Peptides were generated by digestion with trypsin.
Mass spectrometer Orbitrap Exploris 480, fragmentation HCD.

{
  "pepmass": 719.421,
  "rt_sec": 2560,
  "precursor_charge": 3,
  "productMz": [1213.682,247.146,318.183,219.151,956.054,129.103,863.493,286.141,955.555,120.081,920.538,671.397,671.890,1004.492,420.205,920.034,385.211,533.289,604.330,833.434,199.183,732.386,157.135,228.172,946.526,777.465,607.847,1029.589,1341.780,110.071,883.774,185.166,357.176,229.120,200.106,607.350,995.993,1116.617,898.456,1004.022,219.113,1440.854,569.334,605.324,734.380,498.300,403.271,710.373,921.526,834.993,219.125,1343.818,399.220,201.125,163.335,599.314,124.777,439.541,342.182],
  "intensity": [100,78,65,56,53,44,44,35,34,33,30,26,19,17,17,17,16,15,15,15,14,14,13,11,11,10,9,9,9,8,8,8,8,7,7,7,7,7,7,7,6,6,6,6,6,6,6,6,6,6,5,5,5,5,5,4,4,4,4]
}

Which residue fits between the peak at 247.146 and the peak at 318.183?
They sit 71.037 apart, and that matches alanine (A) (residue mass 71.037).

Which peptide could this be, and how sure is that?
VFAIGDIVKPGLLTQAIGMGR, confident

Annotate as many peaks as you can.
420.205 = y4, 533.289 = y5, 604.330 = y6, 732.386 = y7, 833.434 = y8, 946.526 = y9, 1116.617 = y11, 1213.682 = y12, 607.350 = y12^2+, 1341.780 = y13, 671.397 = y13^2+, 1440.854 = y14, 777.465 = y15^2+, 834.993 = y16^2+, 863.493 = y17^2+, 920.034 = y18^2+, 955.555 = y19^2+, 247.146 = b2, 318.183 = b3, 219.151 = a2, 200.106 = internal-QA, 201.125 = internal-DI-CO, 219.113 = internal-FA, 228.172 = internal-VK, 229.120 = internal-DI, 286.141 = internal-IGD, 357.176 = internal-AIGD, 385.211 = internal-GDIV, 120.081 = immonium F, 607.847 = y12^2+ isotope, 920.538 = y18^2+ isotope, 956.054 = y19^2+ isotope

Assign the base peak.
The peak at m/z 1213.682 is the ion y12, which here means the last 12 residues (PGLLTQAIGMGR), charge 1+.

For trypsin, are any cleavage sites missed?
Zero.